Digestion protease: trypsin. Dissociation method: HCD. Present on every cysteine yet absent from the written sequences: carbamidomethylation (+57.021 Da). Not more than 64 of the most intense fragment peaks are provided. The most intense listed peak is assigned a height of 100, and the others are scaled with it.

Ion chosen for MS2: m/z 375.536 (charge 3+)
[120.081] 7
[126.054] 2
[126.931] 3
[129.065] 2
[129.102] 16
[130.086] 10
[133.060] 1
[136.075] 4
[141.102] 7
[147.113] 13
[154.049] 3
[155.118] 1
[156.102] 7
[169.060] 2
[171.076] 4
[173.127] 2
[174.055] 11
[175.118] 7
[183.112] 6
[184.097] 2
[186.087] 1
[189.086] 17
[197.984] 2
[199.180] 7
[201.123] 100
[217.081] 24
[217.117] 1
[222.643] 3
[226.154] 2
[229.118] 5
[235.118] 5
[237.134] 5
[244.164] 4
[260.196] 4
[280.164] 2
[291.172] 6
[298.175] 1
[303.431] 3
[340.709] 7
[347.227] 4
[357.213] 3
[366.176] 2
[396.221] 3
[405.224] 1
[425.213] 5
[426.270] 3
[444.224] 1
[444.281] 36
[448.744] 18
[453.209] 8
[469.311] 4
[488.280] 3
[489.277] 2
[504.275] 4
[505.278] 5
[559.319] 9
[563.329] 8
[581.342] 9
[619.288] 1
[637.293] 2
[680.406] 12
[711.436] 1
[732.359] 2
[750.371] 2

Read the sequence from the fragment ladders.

The precursor appears at m/z 375.536 with charge 3+; its neutral mass is 1123.586 Da.

Series: y; read from: C-terminus; start: water plus a proton (19.018):
y1 147.113: +128.095 = K
y2 260.196: +113.083 = L/I
y3 347.227: +87.031 = S
y4 444.281: +97.054 = P
y5 581.342: +137.061 = H
y6 680.406: +99.064 = V
Step from the final y ion to the whole peptide (MH+): 444.19 = an unresolved gap

Reading, N- to C-terminus: [444.19 Da]VHPSLK (unresolved stretches are given as masses). L = Leu or Ile.

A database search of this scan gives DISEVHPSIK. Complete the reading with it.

DISE accounts for the 444.19 gap (calc. 444.186).
The peptide's calculated mass is 1123.587 Da.

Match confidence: near certain
Interpreted peaks: {"a2": 201.123, "y4": 444.281, "int(SE)": 217.081, "y8^2": 448.744, "int(SE-28)": 189.086, "y1-18": 129.102, "y1": 147.113, "y6": 680.406, "y1-17": 130.086, "y5": 581.342, "int(SEVH)": 453.209, "y5-18": 563.329, "y6^2": 340.709, "y5^2": 291.172, "int(VH)": 237.134, "int(HP)": 235.118, "b2": 229.118, "y2": 260.196, "y3": 347.227, "y4^2": 222.643, "y7-18^2": 396.221, "y4-18": 426.270, "int(PSI-18)": 280.164, "int(EVH)": 366.176, "y7^2": 405.224, "int(PSI)": 298.175}